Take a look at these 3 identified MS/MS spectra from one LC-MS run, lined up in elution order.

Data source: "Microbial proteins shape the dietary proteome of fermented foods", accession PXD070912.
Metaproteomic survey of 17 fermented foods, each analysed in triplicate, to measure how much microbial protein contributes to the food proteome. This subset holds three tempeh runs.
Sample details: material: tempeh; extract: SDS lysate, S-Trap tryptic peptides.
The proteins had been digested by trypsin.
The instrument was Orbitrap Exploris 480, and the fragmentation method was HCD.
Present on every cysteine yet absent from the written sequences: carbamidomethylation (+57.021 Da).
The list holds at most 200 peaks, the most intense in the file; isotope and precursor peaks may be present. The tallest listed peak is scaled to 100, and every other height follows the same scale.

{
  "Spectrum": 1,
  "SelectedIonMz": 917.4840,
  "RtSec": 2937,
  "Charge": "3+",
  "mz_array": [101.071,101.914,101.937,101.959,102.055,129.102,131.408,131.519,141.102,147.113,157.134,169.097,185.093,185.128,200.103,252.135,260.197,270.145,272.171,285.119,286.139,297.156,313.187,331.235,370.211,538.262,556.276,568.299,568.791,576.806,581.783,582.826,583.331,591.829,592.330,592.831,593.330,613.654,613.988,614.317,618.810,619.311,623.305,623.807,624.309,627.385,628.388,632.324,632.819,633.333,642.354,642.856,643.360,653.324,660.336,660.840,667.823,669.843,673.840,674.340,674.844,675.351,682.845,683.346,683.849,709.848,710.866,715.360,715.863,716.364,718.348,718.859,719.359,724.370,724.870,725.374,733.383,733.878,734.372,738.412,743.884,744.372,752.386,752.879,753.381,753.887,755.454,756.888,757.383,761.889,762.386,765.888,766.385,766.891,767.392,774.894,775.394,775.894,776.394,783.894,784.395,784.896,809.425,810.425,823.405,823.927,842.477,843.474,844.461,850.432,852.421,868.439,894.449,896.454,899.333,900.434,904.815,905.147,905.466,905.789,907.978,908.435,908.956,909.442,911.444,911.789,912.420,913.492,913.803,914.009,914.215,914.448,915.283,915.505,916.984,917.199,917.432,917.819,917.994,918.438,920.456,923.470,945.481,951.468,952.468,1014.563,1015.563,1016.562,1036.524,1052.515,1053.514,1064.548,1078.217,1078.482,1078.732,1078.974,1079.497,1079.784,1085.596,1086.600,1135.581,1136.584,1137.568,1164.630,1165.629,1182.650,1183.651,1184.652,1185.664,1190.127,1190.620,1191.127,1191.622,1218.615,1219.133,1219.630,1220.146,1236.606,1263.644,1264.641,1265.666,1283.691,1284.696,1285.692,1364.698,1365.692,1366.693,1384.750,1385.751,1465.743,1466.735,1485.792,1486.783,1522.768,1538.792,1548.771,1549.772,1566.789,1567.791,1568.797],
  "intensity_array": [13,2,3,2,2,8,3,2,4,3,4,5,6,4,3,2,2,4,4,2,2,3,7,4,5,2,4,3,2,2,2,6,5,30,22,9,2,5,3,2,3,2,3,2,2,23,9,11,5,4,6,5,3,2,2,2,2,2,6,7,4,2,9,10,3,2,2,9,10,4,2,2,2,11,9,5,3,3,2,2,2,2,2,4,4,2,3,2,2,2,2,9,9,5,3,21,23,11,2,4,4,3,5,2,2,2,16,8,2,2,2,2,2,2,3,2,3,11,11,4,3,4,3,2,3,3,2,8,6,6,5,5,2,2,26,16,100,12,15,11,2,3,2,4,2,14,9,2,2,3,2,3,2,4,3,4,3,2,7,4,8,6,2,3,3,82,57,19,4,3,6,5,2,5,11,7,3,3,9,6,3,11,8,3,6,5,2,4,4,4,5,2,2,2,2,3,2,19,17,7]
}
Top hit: LAQGPGERPSAAQTTTPATASQPAQALK with an M+2 precursor
Conf.: 0.99
Runners-up: none
Peak annotations: y(1) = 147.113, y(2) = 260.197, y(3) = 331.235, y(6) = 627.385, y(7) = 755.454, y(8) = 842.477, y(9) = 913.492, y(10) = 1014.563, y(11) = 1085.596, y(12) = 1182.650, y(12)²⁺ = 591.829, y(13) = 1283.691, y(13)²⁺ = 642.354, y(14) = 1384.750, y(15) = 1485.792, y(24)²⁺ = 1190.127, y(25)²⁺ = 1218.615, b(2) = 185.128, b(3) = 313.187, b(4) = 370.211, b(7) = 653.324, b(8) = 809.425, b(11) = 1064.548, b(12) = 1135.581, b(12)²⁺ = 568.299, b(13) = 1263.644, b(13)²⁺ = 632.324, b(14) = 1364.698, b(14)²⁺ = 682.845, b(15) = 1465.743, b(15)²⁺ = 733.383, b(16) = 1566.789, b(16)²⁺ = 783.894, y(1)-H2O = 129.102, y(7)-NH3 = 738.412, y(12)-H2O = 1164.630, y(12)-NH3 = 1165.629, y(12)-H2O²⁺ = 582.826, y(13)-H2O = 1265.666, b(14)-H2O²⁺ = 673.840, b(14)-NH3²⁺ = 674.340, b(15)-H2O²⁺ = 724.370, b(16)-H2O = 1548.771, b(16)-H2O²⁺ = 774.894, b(16)-NH3²⁺ = 775.394, b(17)-H2O²⁺ = 823.405, b(17)-NH3²⁺ = 823.927, b(20)-NH3²⁺ = 945.481, b(22)-H2O²⁺ = 1052.515, b(26)-NH3²⁺ = 1236.606, a(2) = 157.134, a(16) = 1538.792, internal PA-CO = 141.102, internal PA = 169.097, internal PS = 185.093, internal AQ = 200.103, internal TPA-H2O = 252.135, internal TPA = 270.145, internal QPA = 297.156, internal PSAAQT = 556.276, internal PGERPS = 624.309, imm Q = 101.071, imm E = 102.055, y(12)-H2O²⁺ M+1 = 583.331, y(12)²⁺ M+1 = 592.330, y(12)²⁺ M+2 = 592.831, y(12)²⁺ M+3 = 593.330, y(6) M+1 = 628.388, y(13)²⁺ M+1 = 642.856, y(13)²⁺ M+2 = 643.360, b(14)-NH3²⁺ M+1 = 674.844, b(14)-NH3²⁺ M+2 = 675.351, b(14)²⁺ M+1 = 683.346, b(14)²⁺ M+2 = 683.849, b(15)-H2O²⁺ M+1 = 724.870, b(15)-H2O²⁺ M+2 = 725.374, b(15)²⁺ M+1 = 733.878, b(16)-NH3²⁺ M+1 = 775.894, b(16)-NH3²⁺ M+2 = 776.394, b(16)²⁺ M+1 = 784.395, b(16)²⁺ M+2 = 784.896, b(8) M+1 = 810.425, y(8) M+1 = 843.474, y(10) M+1 = 1015.563, y(10) M+2 = 1016.562, y(11) M+1 = 1086.600, b(12) M+1 = 1136.584, y(12) M+1 = 1183.651, y(12) M+2 = 1184.652, y(12) M+3 = 1185.664, y(24)²⁺ M+1 = 1190.620, y(24)²⁺ M+2 = 1191.127, y(24)²⁺ M+3 = 1191.622, b(13) M+1 = 1264.641, y(13) M+1 = 1284.696, y(13) M+2 = 1285.692, b(14) M+1 = 1365.692, b(14) M+2 = 1366.693, y(14) M+1 = 1385.751, b(15) M+1 = 1466.735, y(15) M+1 = 1486.783, b(16)-H2O M+1 = 1549.772, b(16) M+1 = 1567.791, b(16) M+2 = 1568.797

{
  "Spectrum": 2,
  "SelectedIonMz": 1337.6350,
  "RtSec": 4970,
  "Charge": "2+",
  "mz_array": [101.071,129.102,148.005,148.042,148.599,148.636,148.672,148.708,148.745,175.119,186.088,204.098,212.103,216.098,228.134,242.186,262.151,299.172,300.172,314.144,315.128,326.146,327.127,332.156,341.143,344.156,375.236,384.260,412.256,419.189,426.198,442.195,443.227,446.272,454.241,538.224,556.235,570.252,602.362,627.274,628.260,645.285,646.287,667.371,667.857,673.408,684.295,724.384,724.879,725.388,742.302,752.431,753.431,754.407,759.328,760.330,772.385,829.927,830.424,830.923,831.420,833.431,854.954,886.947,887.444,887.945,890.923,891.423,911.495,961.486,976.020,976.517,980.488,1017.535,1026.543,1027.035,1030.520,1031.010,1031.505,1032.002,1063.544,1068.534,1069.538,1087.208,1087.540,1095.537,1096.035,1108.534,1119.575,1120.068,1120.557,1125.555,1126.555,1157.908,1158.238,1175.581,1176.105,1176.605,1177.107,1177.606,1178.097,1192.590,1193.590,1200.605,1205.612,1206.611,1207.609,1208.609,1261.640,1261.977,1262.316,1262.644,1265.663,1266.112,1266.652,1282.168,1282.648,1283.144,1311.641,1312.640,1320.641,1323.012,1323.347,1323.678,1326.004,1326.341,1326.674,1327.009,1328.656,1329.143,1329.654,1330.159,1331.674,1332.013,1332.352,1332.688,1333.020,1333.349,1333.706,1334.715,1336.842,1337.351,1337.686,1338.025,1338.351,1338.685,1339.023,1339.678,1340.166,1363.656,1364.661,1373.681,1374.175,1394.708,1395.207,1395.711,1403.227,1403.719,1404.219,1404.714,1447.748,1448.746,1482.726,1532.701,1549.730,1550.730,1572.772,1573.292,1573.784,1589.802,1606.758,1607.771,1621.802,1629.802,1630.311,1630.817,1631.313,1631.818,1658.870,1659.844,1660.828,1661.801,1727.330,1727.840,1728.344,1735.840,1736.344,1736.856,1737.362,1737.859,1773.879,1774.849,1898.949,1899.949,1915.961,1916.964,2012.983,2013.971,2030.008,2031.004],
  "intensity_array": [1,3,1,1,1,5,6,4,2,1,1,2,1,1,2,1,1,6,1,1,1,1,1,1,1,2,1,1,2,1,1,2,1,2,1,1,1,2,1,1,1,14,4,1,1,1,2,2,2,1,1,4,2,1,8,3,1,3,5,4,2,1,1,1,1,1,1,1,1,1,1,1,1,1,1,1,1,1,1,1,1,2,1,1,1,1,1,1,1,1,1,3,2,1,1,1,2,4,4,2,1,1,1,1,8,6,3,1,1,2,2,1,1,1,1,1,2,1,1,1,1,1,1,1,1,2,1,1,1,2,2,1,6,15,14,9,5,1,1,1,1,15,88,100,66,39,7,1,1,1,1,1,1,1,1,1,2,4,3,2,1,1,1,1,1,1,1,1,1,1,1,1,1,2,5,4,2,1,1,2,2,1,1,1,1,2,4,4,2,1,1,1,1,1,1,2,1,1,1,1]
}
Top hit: QSQVSELKYEGNWGPLVNPESQQG
Conf.: 0.99
Runners-up: none
Peak annotations: y(2) = 204.098, y(3) = 332.156, y(4) = 419.189, y(6) = 645.285, y(7) = 759.328, y(10) = 1068.534, y(11) = 1125.555, y(12) = 1311.641, b(2) = 216.098, b(3) = 344.156, b(4) = 443.227, b(7) = 772.385, b(9) = 1063.544, b(10) = 1192.590, b(12) = 1363.656, b(13) = 1549.730, b(14) = 1606.758, b(17) = 1915.961, b(18) = 2030.008, y(2)-H2O = 186.088, y(3)-H2O = 314.144, y(3)-NH3 = 315.128, y(6)-H2O = 627.274, y(6)-NH3 = 628.260, y(7)-NH3 = 742.302, y(11)-NH3 = 1108.534, b(3)-H2O = 326.146, b(3)-NH3 = 327.127, b(4)-NH3 = 426.198, b(13)-NH3 = 1532.701, b(17)-NH3 = 1898.949, b(18)-NH3 = 2012.983, a(1) = 101.071, internal NPE = 341.143, internal PESQ = 442.195, internal PESQQ = 570.252, y(6) M+1 = 646.287, y(7) M+1 = 760.330, y(10) M+1 = 1069.538, y(11) M+1 = 1126.555, b(10) M+1 = 1193.590, y(12) M+1 = 1312.640, b(12) M+1 = 1364.661, b(13) M+1 = 1550.730, b(14) M+1 = 1607.771, b(17)-NH3 M+1 = 1899.949, b(17) M+1 = 1916.964, b(18)-NH3 M+1 = 2013.971, b(18) M+1 = 2031.004

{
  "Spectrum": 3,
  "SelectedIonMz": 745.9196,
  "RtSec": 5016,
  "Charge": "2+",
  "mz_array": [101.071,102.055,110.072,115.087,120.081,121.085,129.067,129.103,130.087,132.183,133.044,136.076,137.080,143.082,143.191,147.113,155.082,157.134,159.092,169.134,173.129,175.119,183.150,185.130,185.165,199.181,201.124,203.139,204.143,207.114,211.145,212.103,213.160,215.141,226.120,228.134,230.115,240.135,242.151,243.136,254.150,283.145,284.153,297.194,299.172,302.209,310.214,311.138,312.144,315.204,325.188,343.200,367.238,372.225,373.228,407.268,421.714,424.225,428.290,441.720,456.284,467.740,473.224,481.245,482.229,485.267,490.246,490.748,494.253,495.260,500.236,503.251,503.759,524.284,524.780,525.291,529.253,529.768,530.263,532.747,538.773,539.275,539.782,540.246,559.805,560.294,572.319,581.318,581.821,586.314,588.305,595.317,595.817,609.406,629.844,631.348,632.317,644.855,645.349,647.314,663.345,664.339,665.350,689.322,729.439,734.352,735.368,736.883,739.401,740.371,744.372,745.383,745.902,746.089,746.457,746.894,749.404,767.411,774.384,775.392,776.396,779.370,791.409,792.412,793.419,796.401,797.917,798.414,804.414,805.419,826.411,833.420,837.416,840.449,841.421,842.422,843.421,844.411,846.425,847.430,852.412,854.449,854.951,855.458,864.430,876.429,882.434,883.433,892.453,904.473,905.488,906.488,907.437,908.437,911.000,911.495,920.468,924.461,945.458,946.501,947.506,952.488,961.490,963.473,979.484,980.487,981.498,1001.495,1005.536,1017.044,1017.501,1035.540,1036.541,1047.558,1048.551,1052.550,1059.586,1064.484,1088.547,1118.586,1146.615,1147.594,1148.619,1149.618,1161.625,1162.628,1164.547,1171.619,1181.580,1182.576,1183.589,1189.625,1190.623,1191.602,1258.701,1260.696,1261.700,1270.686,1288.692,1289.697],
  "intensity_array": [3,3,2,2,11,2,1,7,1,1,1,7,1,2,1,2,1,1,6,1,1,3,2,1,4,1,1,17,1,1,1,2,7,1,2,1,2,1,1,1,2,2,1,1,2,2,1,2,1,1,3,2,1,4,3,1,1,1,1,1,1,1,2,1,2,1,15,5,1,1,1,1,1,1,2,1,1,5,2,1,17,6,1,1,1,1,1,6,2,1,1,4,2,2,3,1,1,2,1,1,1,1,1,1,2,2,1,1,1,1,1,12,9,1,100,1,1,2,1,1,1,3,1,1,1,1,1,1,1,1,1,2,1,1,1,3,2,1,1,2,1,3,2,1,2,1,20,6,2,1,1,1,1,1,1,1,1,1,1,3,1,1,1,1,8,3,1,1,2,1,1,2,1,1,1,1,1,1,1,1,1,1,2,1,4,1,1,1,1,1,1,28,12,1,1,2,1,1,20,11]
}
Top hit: AASILSSHDPPIVLA
Conf.: 0.99
Runners-up: none
Peak annotations: y(2) = 203.139, y(3) = 302.209, y(6) = 609.406, y(10) = 1035.540, y(11) = 1148.619, b(2) = 143.082, b(3) = 230.115, b(4) = 343.200, b(5) = 456.284, b(8) = 767.411, b(9) = 882.434, b(9)²⁺ = 441.720, b(10) = 979.484, b(10)²⁺ = 490.246, b(11)²⁺ = 538.773, b(12) = 1189.625, b(12)²⁺ = 595.317, b(13) = 1288.692, b(13)²⁺ = 644.855, y(2)-H2O = 185.130, b(3)-H2O = 212.103, b(4)-H2O = 325.188, b(8)-H2O = 749.404, b(9)-H2O = 864.430, b(10)-H2O = 961.490, b(10)-H2O²⁺ = 481.245, b(11)-H2O²⁺ = 529.768, b(12)-H2O = 1171.619, b(12)-H2O²⁺ = 586.314, b(13)-H2O = 1270.686, a(2) = 115.087, a(4) = 315.204, a(5) = 428.290, a(12) = 1161.625, a(13) = 1260.696, internal SI-CO = 173.129, internal PI-CO = 183.150, internal IV-CO = 185.165, internal SI = 201.124, internal PI = 211.145, internal IV = 213.160, internal PIV = 310.214, internal PPIV = 407.268, imm H = 110.072, y(2) M+1 = 204.143, b(10)²⁺ M+1 = 490.748, b(11)²⁺ M+1 = 539.275, b(11)²⁺ M+2 = 539.782, b(12)²⁺ M+1 = 595.817, b(9) M+1 = 883.433, b(10) M+1 = 980.487, b(10) M+2 = 981.498, y(10) M+1 = 1036.541, y(11) M+1 = 1149.618, a(12) M+1 = 1162.628, b(12) M+1 = 1190.623, a(13) M+1 = 1261.700, b(13) M+1 = 1289.697